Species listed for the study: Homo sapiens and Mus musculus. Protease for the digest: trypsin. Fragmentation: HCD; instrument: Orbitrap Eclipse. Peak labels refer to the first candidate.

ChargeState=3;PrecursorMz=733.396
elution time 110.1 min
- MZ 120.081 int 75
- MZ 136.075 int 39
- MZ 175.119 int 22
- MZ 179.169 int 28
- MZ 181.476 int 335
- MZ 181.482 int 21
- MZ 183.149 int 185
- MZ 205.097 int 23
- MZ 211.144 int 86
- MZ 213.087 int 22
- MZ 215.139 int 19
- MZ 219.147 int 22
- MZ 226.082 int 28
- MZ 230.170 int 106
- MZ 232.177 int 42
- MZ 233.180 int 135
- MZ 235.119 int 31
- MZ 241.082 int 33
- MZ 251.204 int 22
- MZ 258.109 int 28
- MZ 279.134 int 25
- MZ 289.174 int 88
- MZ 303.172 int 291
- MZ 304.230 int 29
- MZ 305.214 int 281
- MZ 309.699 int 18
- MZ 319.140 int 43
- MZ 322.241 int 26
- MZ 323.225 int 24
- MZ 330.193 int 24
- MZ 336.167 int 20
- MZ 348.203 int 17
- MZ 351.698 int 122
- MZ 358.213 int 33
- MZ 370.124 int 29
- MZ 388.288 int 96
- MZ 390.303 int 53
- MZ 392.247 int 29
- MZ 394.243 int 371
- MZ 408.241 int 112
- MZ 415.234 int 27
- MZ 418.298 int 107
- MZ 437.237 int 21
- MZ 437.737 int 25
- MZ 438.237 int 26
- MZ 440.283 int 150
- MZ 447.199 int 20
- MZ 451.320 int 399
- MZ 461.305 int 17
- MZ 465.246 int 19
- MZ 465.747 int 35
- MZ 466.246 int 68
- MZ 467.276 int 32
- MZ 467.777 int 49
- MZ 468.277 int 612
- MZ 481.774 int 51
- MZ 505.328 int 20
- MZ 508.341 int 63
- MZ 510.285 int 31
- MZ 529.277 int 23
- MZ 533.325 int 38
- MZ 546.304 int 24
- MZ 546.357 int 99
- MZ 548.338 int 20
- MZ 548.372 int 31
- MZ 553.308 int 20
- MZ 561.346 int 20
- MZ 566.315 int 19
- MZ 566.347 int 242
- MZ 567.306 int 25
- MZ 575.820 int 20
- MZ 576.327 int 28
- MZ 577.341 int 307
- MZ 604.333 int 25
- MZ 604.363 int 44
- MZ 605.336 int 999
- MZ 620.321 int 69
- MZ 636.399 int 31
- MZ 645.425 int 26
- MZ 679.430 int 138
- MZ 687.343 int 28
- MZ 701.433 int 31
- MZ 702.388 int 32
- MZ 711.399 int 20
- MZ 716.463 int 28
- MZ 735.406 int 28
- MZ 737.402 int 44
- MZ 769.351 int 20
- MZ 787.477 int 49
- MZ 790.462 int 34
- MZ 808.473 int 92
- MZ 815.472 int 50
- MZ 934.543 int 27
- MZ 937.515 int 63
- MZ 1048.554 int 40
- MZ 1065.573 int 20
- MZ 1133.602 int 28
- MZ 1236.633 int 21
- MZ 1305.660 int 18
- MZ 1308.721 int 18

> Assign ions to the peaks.
* 605.336 = b2
* 468.277 = b1
* 451.320 = y1
* 577.341 = a2
* 303.172 = b2 2+
* 305.214 = whole tag
* 566.347 = y2
* 183.149 = internal-PL-CO
* 440.283 = a1
* 679.430 = y3
* 351.698 = b3 2+
* 408.241 = b4 2+
* 808.473 = y4
* 211.144 = internal-PL
* 120.081 = F immonium
* 937.515 = y5
* 481.774 = b5 2+
* 815.472 = b4
* 787.477 = a4
* 319.140 = internal-FGN
* 1048.554 = y6-NH3
* 136.075 = Y immonium
* 790.462 = y4-H2O
* 358.213 = internal-PLF
* 702.388 = b3
* 235.119 = internal-HP
* 510.285 = b6 2+
* 1133.602 = b7
* 687.343 = b9-NH3 2+
* 258.109 = internal-QE
* 415.234 = internal-PLFG
* 567.306 = b7 2+
* 205.097 = internal-FG
* 529.277 = internal-PLFGN
* 1236.633 = y8
* 447.199 = internal-FGNQ
* 1065.573 = y6
* 548.338 = y2-H2O
* 348.203 = internal-HPL

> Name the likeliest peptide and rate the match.
[TMTpro]-YHPLFGNQEELDK[TMTpro] (0.99)

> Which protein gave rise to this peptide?
Arf-GAP with Rho-GAP domain, ANK repeat and PH domain-containing protein 1 (ARAP1, Q96P48, Homo sapiens), residues 652 to 664 (not unique: other genes encoding it, 1).

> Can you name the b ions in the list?
b1, b2, b3, b4, b5, b6 and b7.